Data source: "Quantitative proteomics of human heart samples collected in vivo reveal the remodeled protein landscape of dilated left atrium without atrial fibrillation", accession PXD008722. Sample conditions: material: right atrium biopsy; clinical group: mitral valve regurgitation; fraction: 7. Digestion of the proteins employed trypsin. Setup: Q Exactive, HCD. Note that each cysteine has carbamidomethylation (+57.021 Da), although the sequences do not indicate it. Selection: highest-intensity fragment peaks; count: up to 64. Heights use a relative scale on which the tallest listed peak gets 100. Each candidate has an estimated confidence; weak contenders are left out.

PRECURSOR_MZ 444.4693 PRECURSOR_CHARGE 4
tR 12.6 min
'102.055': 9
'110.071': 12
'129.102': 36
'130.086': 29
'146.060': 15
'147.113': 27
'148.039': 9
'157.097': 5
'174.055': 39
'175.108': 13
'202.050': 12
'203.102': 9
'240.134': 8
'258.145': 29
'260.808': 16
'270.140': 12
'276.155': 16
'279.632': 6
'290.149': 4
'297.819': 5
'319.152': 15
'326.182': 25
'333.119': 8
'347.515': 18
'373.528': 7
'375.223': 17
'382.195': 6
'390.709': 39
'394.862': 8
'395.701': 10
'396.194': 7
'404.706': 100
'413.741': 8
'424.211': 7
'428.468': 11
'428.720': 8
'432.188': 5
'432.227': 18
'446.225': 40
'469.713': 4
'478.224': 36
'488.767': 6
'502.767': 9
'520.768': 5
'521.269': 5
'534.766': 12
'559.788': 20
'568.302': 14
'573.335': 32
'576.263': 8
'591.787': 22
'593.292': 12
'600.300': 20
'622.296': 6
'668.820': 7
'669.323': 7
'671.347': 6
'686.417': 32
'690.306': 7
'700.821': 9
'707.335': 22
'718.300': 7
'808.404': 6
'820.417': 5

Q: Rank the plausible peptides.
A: RKEQEHM[Oxidation]INW[Dioxidation]VEK
Match confidence: probable
Lower-ranked matches: none in contention

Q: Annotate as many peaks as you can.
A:
102.055	immonium E
110.071	immonium H
129.102	y1-18
130.086	y1-17
147.113	y1
258.145	y2-18
270.140	b6^3
276.155	y2
319.152	b7^3
333.119	int NW[Dioxidation]
375.223	y3
394.862	b9^3
395.701	b6-18^2
396.194	b6-17^2
404.706	b6^2
428.468	precursor-64^4
428.720	precursor-64^4 iso1
432.188	int NW[Dioxidation]V
469.713	b7-17^2
478.224	b7^2
534.766	b8^2
576.263	y4-17
591.787	b9^2
593.292	y4
671.347	b5
690.306	y5-17
700.821	b10^2
707.335	y5
808.404	b6
820.417	y6

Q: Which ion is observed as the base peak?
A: The ion b6^2 gives the peak at m/z 404.706; it corresponds to the first 6 residues (RKEQEH), charge 2+.